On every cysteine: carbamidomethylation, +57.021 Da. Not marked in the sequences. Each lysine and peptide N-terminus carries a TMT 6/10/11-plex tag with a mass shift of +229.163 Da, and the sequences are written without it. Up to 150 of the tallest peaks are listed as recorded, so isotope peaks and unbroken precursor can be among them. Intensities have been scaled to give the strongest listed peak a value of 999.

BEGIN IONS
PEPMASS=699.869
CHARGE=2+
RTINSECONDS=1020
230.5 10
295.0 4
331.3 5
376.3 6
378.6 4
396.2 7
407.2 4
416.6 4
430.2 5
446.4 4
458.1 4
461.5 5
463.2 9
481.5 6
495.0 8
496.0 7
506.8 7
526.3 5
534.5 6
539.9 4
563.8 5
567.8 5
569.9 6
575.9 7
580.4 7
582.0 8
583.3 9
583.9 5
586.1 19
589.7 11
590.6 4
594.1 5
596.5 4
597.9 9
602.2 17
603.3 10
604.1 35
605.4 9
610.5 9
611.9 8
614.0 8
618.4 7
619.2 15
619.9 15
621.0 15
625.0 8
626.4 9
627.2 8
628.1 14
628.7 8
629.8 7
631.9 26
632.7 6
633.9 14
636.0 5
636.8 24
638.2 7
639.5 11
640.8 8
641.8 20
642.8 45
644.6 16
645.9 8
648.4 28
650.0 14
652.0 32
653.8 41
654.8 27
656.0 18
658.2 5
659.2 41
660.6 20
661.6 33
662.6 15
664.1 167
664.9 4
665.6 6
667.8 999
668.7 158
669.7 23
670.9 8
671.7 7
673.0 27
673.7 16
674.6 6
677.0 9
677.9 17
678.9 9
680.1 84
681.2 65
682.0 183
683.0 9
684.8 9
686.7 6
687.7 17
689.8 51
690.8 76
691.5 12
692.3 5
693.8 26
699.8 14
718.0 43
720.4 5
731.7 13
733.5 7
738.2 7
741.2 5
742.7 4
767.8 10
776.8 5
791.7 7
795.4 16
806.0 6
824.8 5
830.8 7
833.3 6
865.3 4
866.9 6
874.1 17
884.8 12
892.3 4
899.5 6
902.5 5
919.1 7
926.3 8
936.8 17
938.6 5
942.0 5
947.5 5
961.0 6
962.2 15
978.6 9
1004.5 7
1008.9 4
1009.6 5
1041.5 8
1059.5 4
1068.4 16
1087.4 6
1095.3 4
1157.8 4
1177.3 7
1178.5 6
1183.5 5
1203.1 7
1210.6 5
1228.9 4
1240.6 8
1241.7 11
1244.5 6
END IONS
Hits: {"TSGENM(+15.99)ASK": 0.90}
Modified residues: oxidation on M6
Chemical formula: C51[13C]8H101N13[15N]2O21S
Calculated monoisotopic mass: 1397.7226 Da
Intensity explained: 10%
Bonds covered: 2 of 8
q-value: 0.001
Species: Homo sapiens
Observed mass: 1397.723 Da
Order not fixed by the main ion series: T1-E4, M6-K9
Ions assigned: 604.1 b4 | 718.0 b5 | 664.1 y4-NH3 | 690.8 precursor-H2O²⁺ | 664.9 y4-NH3 13C

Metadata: Taxon: Homo sapiens. Sample details: fraction: 18. The protein sample was treated with trypsin for digestion. Fragmentation was carried out by CID, with Orbitrap Fusion Lumos as the instrument. MS2 resolution: low (0.5 m/z tolerance).